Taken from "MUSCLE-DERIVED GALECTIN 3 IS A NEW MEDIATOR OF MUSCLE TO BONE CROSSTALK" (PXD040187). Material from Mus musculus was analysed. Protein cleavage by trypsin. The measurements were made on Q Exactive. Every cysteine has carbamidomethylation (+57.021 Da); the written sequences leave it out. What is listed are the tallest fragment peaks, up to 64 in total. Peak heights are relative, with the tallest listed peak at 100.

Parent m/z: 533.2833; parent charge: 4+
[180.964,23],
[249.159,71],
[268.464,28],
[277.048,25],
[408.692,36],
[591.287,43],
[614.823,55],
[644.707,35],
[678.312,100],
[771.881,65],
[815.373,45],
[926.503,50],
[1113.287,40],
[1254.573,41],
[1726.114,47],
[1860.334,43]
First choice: LYEANRQLTLLHSNTNSR [60%]; alternatively something else [40%]
Peak assignments:
[180.964,23] = unknown,
[249.159,71] = a2,
[268.464,28] = unknown,
[277.048,25] = unknown,
[408.692,36] = unknown,
[591.287,43] = b5,
[614.823,55] = unknown,
[644.707,35] = unknown,
[678.312,100] = y6,
[771.881,65] = unknown,
[815.373,45] = y7,
[926.503,50] = unknown,
[1113.287,40] = unknown,
[1254.573,41] = unknown,
[1726.114,47] = unknown,
[1860.334,43] = unknown